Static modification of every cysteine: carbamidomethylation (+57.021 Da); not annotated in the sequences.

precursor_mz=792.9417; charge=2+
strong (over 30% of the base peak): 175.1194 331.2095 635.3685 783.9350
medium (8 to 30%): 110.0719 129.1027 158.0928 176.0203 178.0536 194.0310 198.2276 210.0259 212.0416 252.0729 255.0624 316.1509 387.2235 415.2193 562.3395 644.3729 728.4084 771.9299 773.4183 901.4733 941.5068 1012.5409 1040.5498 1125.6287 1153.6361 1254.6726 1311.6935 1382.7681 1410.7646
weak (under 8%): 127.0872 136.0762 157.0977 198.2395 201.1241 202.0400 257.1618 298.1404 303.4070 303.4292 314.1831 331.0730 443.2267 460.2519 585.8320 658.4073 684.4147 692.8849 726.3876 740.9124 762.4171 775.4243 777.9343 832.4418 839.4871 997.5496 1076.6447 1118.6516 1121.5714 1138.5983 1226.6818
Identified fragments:
int GV-CO	129.1027
int GV	157.0977
y1-NH3	158.0928
y1	175.1194
b2	201.1241
y2-NH3	257.1618
b3-H2O	298.1404
y3-NH3	314.1831
b3	316.1509
y3	331.2095
a4	387.2235
b4	415.2193
y4-NH3	443.2267
y4	460.2519
y10++	585.8320
y11++	635.3685
y6	644.3729
y12++	692.8849
y7	773.4183
precursor-H2O++	783.9350
y8	901.4733
b8	941.5068
b9	1012.5409
y9-NH3	1040.5498
b10	1125.6287
y10-NH3	1153.6361
a11	1226.6818
b11	1254.6726
b12	1311.6935
a13	1382.7681
b13	1410.7646
Match: LSDVIRQEAIEGVR
Conf.: firm
Modified residues: none
Monoisotopic mass: 1583.8631 Da
Bonds covered: 11 of 13
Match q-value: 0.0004
Organism: Candidatus Nitrospira
Precursor neutral mass: 1583.869 Da
Order not shown by the fragments: L1-S2, I5-R6

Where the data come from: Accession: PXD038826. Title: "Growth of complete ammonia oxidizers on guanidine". Species of origin: Candidatus Nitrospira inopinata. The protease used was trypsin. Instrument = Q Exactive HF; fragmentation = HCD.